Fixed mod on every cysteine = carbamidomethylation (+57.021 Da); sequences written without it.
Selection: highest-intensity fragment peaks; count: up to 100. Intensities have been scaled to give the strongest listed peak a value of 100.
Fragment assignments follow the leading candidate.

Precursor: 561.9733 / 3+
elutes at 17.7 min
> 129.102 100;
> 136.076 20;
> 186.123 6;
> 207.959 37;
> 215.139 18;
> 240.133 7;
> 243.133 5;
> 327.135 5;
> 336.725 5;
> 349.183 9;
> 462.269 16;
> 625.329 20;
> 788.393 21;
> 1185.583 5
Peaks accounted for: 136.076 -> Y immonium, 186.123 -> internal GK, 215.139 -> a2+, 243.133 -> b2+, 327.135 -> internal YY, 349.183 -> y3+, 462.269 -> y4+, 625.329 -> y5+, 788.393 -> y6+, 1185.583 -> y10+
Sequence: IEKKPDGKYYISSR
Match confidence: highly likely
PTMs: none
Chemical formula: C76H122N20O23
Calculated mass: 1682.8992 Da
Precursor mass error: -0.7 ppm
Backbone bonds with an ion: 6 of 13
Neutral mass: 1682.898 Da
Stretches of unproven order: I1-E2, P5-K8, S12-R14

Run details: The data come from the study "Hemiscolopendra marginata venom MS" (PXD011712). The sample comes from Hemiscolopendra marginata. Sample details: material: whole venom; treatment: spiked with E. coli protein standards. Protein cleavage by trypsin. Data acquired on Q Exactive.